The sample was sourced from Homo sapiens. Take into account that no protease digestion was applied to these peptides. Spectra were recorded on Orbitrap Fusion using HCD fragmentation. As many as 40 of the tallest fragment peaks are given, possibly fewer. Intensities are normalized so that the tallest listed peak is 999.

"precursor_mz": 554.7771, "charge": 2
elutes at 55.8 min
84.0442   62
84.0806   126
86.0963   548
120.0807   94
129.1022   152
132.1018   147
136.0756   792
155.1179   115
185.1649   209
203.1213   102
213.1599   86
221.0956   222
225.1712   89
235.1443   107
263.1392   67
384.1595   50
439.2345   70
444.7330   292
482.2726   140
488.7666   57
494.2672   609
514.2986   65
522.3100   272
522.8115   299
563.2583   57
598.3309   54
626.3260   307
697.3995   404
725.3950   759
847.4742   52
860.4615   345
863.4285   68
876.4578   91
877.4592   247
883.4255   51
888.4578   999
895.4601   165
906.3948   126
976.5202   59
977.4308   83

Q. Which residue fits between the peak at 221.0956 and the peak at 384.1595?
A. A difference of 163.0639 is observed; it matches tyrosine (Y), residue mass 163.0633.

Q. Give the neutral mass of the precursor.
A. Computed: 1107.540 Da. Method: (m/z − 1.00728) × 2.

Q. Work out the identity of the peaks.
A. 888.4578: b8 | 136.0756: imm. Y | 725.3950: b7 | 494.2672: b9++ | 86.0963: imm. L/I | 697.3995: a7 | 860.4615: a8 | 626.3260: b6 | 444.7330: b8++ | 221.0956: y2 | 482.2726: b4 | 235.1443: internal-VY-CO | 263.1392: internal-VY | 598.3309: a6 | 384.1595: y3

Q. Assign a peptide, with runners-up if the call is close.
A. RLPDSGVYVC 0.99

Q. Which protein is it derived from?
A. Obscurin-like protein 1 (OBSL1, O75147), residues 200 to 209.

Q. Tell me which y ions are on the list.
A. y2 and y3.

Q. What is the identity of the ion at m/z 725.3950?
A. That peak, m/z 725.3950, is b7: the first 7 residues (RLPDSGV), charge 1+.

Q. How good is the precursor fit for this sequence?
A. With a calculated m/z of 554.7764, the error comes to +1.2 ppm.